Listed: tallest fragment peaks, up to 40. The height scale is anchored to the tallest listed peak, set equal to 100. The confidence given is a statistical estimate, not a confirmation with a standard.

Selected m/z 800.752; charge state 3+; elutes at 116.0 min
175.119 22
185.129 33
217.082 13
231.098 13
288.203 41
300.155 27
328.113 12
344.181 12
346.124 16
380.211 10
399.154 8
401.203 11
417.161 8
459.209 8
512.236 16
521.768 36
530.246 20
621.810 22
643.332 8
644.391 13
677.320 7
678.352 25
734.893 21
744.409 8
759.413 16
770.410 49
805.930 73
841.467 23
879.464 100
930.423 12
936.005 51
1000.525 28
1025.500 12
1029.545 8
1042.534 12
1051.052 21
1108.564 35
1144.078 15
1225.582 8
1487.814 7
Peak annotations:
m/z 175.119: y1
m/z 288.203: y2
m/z 644.391: y5
m/z 759.413: y6
m/z 380.211: y6²⁺
m/z 1042.534: y9
m/z 521.768: y9²⁺
m/z 621.810: y11²⁺
m/z 678.352: y12²⁺
m/z 734.893: y13²⁺
m/z 770.410: y14²⁺
m/z 805.930: y15²⁺
m/z 879.464: y16²⁺
m/z 936.005: y17²⁺
m/z 1000.525: y18²⁺
m/z 1051.052: y19²⁺
m/z 1108.564: y20²⁺
m/z 1144.078: y21²⁺
m/z 185.129: b2
m/z 300.155: b3
m/z 401.203: b4
m/z 530.246: b5
m/z 643.332: b6
m/z 1025.500: y9-NH3
m/z 1225.582: y11-NH3
m/z 512.236: b5-H2O
m/z 217.082: int. DT
m/z 231.098: int. TE
m/z 328.113: int. DTE-H2O
m/z 344.181: int. TEL
m/z 346.124: int. DTE
m/z 399.154: int. PADD
m/z 417.161: int. ADTE
m/z 459.209: int. DTEL
Sequences that fit:
1) LADTELFAALLAEPADDRAELR: 99%
Mods: none
Chemical formula: C105H170N28O36
Intensity explained: 93%
Bonds covered: 16 of 21
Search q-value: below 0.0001
Organism: Paracoccus denitrificans
Neutral mass: 2399.234 Da

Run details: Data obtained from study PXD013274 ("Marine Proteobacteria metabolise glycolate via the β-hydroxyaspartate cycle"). The sample was taken from Paracoccus denitrificans PD1222. Sample details: strain: PD1222; material: cells; time: mid-exponential phase; extract: SDS lysate, tryptic peptides (SP3). Enzyme used for proteolysis: trypsin. Instrument = Q Exactive.